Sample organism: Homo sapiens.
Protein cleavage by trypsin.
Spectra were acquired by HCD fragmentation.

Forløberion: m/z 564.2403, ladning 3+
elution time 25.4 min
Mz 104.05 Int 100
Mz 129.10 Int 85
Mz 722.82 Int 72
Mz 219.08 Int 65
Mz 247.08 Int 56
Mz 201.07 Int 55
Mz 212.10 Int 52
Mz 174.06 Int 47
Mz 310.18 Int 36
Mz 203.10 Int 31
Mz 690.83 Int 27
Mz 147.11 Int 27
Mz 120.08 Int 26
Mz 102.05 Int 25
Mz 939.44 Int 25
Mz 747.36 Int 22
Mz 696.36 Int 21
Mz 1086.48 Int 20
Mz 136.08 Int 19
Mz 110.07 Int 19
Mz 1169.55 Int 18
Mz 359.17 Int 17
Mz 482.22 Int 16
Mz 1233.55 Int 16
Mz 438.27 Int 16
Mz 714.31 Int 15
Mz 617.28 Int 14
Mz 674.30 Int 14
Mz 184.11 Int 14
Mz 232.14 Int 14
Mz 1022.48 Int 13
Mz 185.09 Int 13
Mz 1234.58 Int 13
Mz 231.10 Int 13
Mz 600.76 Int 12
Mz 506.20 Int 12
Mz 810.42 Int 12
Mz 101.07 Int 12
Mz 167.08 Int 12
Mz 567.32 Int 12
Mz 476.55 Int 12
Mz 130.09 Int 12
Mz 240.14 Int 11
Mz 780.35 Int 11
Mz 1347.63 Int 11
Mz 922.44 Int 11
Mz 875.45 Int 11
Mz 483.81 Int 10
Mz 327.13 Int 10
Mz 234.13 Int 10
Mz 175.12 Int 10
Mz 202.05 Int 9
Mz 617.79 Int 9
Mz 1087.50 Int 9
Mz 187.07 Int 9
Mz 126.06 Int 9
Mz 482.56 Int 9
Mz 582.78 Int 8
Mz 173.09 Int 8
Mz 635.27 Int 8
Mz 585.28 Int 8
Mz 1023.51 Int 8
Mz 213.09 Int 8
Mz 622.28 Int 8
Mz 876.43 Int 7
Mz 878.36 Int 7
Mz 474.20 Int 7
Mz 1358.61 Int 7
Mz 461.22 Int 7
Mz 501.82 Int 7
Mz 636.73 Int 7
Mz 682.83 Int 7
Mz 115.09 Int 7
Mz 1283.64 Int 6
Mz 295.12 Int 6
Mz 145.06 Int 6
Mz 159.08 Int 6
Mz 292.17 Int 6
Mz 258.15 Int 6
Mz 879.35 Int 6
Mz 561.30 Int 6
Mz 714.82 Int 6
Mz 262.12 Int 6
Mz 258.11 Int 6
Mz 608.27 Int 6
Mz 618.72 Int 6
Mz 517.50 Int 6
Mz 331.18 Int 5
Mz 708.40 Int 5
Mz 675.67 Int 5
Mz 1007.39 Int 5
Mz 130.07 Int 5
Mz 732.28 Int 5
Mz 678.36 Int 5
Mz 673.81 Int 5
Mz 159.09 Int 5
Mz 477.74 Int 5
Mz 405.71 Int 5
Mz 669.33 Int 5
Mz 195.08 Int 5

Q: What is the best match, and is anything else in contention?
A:
- MDPNFM[+15.9949]ENEEKYK 99%

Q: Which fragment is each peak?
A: M immonium = 104.05; y1-H2O = 129.10; y11++ = 722.82; a2 = 219.08; b2 = 247.08; y2 = 310.18; y11-CH4SO++ = 690.83; y1 = 147.11; F immonium = 120.08; E immonium = 102.05; y7 = 939.44; y5 = 696.36; y8 = 1086.48; Y immonium = 136.08; y9-CH4SO = 1169.55; internal-PNF = 359.17; y11+++ = 482.22; y9 = 1233.55; y3 = 438.27; y11-NH3++ = 714.31; y9++ = 617.28; y10++ = 674.30; y8-CH4SO = 1022.48; y4 = 567.32; y1-NH3 = 130.09; y12++ = 780.35; internal-DPN = 327.13; y9-CH4SO++ = 585.28; internal-DPNF = 474.20; y7-H2O++ = 461.22; y2-H2O = 292.17; y9-H2O++ = 608.27; y5-H2O = 678.36; y6++ = 405.71